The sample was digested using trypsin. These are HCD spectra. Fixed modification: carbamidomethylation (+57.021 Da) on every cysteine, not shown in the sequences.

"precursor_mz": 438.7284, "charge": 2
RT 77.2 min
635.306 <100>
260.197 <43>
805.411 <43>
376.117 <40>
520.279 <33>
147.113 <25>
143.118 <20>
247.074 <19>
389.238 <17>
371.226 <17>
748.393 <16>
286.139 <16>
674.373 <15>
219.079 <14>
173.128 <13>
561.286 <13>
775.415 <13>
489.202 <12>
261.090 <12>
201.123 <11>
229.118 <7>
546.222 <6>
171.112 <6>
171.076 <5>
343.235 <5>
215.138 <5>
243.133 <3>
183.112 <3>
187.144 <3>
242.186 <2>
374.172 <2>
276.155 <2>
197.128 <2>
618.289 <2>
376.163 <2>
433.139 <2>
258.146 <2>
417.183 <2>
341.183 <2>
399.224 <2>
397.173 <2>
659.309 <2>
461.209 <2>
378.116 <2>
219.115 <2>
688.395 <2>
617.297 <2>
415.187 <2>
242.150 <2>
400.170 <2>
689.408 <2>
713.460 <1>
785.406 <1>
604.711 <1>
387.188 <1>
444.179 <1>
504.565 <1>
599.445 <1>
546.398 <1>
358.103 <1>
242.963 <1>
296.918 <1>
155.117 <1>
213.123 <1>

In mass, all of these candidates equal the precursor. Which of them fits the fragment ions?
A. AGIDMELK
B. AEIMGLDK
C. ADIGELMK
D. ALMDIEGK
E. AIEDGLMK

Answer A: AGIDMELK.

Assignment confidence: secure
Identified fragments: 147.113 is y1, 260.197 is y2, 389.238 is y3, 520.279 is y4, 635.306 is y5, 748.393 is y6, 805.411 is y7, 242.150 is b3, 242.186 is y2-H2O, 371.226 is y3-H2O, 617.297 is y5-H2O, 143.118 is internal GI-CO, 171.112 is internal GI, 201.123 is internal ID-CO, 215.138 is internal EL-CO, 219.079 is internal DM-CO, 229.118 is internal ID, 243.133 is internal EL, 247.074 is internal DM, 261.090 is internal ME, 286.139 is internal GID, 358.103 is internal DME-H2O, 374.172 is internal MEL, 376.117 is internal DME, 417.183 is internal GIDM, 489.202 is internal IDME